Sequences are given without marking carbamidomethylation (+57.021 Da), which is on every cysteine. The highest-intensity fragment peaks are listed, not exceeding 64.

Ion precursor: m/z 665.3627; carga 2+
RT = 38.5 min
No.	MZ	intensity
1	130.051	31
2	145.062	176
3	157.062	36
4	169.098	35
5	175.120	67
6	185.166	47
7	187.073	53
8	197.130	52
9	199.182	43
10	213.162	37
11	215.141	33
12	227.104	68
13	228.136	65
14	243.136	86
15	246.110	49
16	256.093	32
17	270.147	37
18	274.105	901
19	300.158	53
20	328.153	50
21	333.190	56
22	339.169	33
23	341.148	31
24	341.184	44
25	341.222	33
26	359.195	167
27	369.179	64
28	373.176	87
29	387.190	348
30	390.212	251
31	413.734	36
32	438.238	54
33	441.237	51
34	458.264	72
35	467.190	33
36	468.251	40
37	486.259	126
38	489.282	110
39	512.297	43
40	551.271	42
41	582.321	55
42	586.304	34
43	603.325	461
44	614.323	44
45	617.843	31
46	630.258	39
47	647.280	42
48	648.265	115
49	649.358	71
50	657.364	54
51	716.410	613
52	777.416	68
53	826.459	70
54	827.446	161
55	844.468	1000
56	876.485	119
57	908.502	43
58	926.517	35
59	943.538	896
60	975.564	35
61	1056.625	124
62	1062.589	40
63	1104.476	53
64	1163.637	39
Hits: {"SGEIVQLNVGGTR": "very high"}
Theoretical neutral mass: 1328.7048 Da
Explained intensity: 80%
Protein match: BTB/POZ domain-containing protein KCTD3 (KCTD3, Q9Y597)
Organism: Homo sapiens
Measured neutral mass: 1328.711 Da
Residues the ladder does not order: S1-G2, G11-T12
Interpreted peaks:
* 175.12 = y1
* 333.19 = y3
* 390.21 = y4
* 489.28 = y5
* 603.33 = y6
* 716.41 = y7
* 844.47 = y8
* 943.54 = y9
* 1056.63 = y10
* 145.06 = b2
* 274.11 = b3
* 387.19 = b4
* 486.26 = b5
* 614.32 = b6
* 586.30 = y6-17
* 826.46 = y8-18
* 827.45 = y8-17
* 413.73 = y8-18(2+)
* 926.52 = y9-17
* 256.09 = b3-18
* 369.18 = b4-18
* 468.25 = b5-18
* 246.11 = a3
* 359.20 = a4
* 458.26 = a5
* 185.17 = int IV-28
* 187.07 = int GE
* 213.16 = int IV
* 215.14 = int EI-28
* 228.14 = int VQ
* 243.14 = int EI
* 300.16 = int GEI
* 341.22 = int IVQ

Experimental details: The sample comes from Homo sapiens. Fragmentation was carried out by HCD.